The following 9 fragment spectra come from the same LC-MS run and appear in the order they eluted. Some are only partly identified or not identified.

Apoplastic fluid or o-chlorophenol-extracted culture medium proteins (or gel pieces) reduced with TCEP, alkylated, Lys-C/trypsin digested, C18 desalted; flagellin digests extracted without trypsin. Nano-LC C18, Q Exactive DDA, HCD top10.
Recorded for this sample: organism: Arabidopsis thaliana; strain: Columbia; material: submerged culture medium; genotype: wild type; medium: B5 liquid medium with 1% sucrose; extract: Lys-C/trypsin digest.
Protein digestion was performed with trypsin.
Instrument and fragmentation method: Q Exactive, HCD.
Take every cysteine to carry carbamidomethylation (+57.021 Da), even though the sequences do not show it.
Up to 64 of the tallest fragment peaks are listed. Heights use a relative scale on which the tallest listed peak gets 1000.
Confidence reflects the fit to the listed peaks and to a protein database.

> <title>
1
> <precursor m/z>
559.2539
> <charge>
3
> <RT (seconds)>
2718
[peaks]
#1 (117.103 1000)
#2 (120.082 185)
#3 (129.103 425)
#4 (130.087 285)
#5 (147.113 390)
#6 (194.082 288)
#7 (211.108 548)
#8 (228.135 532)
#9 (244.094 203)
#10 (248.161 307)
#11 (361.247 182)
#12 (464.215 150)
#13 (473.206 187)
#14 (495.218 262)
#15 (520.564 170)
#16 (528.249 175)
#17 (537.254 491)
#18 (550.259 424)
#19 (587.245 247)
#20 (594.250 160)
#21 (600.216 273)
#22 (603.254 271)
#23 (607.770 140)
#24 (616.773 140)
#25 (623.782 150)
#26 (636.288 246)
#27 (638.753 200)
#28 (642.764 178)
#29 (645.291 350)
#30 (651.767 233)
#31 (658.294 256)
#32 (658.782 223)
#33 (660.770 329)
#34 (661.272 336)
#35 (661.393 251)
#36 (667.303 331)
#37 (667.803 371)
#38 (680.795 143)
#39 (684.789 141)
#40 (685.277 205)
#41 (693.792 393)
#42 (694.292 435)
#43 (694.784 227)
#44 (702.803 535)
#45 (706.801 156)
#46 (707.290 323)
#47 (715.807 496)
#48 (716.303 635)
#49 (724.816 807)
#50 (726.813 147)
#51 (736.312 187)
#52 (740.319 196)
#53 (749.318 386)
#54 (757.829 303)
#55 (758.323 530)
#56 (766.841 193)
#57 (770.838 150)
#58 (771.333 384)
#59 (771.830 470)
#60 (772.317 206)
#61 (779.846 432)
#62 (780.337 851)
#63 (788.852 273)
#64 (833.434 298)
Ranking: unassigned

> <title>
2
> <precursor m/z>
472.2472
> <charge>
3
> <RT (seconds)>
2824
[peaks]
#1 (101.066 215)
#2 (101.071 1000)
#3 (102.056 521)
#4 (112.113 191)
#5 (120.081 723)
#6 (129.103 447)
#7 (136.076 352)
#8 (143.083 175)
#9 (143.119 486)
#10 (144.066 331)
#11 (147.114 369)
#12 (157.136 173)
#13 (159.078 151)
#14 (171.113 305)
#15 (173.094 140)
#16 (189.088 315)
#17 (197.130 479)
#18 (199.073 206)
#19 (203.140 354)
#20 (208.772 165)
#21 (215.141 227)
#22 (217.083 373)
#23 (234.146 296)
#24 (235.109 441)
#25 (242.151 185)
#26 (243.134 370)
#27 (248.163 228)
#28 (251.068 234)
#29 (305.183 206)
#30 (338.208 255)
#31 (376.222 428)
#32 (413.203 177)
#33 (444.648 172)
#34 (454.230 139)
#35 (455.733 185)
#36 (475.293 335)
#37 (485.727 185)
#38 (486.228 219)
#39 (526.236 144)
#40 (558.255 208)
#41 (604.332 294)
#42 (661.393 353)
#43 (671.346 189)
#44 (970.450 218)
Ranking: not identified

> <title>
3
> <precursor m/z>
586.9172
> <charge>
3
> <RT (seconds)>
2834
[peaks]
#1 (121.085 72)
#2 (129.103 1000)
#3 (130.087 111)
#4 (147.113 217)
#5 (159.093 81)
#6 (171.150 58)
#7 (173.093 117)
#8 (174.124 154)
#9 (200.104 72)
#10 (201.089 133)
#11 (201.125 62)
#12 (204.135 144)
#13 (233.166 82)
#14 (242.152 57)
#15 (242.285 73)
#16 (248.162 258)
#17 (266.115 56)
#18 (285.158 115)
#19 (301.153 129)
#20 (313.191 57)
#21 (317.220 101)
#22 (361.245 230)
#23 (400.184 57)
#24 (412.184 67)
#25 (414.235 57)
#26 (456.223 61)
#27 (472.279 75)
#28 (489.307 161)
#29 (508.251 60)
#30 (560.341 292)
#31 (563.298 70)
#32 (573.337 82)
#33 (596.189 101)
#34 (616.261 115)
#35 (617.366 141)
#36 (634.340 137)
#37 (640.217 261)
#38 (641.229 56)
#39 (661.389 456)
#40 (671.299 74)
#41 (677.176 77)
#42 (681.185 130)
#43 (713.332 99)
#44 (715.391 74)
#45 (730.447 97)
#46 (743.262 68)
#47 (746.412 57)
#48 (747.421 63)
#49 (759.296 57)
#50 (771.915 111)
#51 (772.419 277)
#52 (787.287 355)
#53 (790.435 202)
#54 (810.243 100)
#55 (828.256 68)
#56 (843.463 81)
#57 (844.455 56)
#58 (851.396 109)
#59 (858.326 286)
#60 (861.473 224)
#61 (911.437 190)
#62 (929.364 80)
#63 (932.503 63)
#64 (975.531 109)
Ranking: unidentified

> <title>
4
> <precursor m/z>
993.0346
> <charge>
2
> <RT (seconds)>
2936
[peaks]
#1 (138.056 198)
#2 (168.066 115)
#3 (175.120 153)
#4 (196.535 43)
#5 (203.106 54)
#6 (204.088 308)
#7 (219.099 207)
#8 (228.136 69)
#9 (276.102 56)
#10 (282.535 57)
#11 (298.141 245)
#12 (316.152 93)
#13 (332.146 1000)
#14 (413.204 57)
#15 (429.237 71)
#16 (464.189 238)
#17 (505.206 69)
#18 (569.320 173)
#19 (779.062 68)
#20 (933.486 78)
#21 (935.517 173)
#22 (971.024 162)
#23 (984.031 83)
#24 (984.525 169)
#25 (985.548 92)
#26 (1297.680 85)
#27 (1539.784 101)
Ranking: no peptide assigned

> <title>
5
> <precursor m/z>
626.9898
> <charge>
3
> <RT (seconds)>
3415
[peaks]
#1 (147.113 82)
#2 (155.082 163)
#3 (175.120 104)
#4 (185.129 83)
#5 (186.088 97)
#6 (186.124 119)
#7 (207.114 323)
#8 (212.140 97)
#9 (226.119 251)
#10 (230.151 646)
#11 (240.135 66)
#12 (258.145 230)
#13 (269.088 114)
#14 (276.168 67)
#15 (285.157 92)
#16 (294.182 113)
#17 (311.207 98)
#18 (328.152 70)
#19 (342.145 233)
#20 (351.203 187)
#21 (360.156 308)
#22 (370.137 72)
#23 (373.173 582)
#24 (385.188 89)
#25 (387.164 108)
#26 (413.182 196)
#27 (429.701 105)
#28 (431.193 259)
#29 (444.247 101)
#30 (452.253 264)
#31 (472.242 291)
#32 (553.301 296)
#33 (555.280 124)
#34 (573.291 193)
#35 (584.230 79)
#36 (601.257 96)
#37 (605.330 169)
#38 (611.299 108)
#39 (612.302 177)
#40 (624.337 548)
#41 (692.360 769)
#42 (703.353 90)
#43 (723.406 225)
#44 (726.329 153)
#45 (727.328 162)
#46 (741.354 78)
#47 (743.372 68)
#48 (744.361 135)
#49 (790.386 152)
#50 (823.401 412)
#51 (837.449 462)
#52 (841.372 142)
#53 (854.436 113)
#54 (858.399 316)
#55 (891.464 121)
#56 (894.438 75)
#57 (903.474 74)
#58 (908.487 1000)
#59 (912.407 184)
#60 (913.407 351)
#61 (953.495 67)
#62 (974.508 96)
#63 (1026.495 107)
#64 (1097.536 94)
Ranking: no peptide assigned

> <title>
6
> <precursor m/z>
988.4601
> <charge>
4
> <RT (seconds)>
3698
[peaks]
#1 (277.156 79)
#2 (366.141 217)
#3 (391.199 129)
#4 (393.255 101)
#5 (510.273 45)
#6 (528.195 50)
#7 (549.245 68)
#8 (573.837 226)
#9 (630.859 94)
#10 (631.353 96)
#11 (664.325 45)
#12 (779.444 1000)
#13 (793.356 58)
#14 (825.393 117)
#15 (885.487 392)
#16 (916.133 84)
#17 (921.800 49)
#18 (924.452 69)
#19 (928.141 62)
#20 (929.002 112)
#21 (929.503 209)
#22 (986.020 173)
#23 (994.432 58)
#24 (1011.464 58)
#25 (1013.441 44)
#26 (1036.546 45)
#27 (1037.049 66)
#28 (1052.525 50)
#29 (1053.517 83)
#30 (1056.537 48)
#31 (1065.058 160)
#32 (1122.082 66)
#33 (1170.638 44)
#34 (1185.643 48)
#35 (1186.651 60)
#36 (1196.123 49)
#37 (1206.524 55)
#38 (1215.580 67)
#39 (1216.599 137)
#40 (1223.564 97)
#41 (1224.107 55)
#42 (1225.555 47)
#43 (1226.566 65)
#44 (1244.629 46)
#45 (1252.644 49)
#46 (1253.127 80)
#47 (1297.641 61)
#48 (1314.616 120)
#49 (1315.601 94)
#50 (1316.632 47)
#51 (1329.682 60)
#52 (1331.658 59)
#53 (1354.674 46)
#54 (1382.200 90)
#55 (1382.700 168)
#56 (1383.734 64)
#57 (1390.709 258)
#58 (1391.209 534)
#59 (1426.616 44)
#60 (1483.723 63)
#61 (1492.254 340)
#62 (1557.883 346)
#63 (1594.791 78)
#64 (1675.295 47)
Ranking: no confident match

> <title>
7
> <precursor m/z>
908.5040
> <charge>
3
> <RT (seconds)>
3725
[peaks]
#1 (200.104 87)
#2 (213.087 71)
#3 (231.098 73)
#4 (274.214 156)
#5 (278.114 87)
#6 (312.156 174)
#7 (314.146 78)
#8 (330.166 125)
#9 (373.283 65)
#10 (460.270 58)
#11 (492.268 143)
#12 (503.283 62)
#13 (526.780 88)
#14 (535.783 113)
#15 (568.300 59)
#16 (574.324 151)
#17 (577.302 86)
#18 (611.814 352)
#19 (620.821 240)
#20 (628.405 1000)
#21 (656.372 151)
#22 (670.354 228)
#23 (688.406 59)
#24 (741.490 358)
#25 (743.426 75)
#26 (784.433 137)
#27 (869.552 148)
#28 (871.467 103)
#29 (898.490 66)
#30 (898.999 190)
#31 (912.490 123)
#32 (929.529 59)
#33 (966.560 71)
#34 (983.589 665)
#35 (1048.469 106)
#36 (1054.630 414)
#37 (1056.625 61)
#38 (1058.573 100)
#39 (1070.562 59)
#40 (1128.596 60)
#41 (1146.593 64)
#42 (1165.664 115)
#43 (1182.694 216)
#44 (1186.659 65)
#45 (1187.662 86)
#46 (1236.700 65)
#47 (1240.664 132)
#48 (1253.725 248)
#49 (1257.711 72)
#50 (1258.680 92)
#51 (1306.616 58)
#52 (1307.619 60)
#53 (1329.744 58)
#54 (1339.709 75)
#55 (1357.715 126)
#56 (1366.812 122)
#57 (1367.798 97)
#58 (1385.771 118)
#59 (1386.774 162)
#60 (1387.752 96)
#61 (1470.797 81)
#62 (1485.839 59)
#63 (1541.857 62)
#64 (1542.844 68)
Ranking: unknown

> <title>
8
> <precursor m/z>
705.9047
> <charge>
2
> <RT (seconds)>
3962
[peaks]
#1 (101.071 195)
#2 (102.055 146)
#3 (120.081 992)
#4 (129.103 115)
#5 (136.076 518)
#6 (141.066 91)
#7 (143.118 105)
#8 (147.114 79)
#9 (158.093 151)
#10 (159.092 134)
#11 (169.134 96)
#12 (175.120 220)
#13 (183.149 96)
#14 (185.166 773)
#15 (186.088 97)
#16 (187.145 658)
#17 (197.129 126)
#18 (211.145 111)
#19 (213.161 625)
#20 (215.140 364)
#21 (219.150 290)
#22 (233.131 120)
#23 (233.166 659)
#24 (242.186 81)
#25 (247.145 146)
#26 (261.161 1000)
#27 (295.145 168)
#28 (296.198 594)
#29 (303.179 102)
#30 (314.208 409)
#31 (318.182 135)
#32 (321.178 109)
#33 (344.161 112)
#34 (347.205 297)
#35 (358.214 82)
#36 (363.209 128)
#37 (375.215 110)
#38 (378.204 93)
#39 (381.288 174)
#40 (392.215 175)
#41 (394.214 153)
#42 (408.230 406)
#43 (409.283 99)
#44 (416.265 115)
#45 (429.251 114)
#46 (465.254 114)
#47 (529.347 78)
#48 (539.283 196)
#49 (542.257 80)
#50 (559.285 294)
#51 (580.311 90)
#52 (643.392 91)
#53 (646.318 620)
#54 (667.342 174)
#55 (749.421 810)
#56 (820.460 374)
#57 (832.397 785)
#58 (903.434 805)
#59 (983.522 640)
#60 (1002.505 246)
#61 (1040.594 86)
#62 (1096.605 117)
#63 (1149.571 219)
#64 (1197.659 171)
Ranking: no reliable match
A peptide near this m/z would explain some peaks: IFFVAWSPDTAR (2+, m/z 705.37): y1 (175.120); b2 (261.161); y3 (347.205); b3 (408.230); y5 (559.285); y6 (646.318); y7 (832.397); y8 (903.434); y9 (1002.505); y10 (1149.571)

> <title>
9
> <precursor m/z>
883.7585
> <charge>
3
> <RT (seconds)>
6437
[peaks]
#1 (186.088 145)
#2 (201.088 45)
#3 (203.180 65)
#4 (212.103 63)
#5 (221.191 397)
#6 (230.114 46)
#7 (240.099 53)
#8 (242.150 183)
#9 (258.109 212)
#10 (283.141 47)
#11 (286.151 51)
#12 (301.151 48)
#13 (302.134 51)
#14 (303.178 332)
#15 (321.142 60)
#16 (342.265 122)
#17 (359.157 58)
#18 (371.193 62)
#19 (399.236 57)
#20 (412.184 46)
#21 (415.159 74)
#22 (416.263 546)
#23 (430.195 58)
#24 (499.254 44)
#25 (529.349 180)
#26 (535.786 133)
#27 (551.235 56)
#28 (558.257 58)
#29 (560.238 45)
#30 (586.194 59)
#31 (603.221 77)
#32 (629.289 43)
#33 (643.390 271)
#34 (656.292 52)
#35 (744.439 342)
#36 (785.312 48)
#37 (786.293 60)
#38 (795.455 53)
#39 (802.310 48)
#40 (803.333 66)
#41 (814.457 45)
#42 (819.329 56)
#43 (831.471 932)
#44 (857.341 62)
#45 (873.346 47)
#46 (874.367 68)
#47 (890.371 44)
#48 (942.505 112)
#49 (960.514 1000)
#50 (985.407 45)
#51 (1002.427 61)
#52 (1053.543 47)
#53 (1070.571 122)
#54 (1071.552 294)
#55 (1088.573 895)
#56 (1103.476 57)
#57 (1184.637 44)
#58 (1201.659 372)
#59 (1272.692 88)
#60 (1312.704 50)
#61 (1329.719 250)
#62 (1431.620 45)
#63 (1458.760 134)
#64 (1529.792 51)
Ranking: unidentified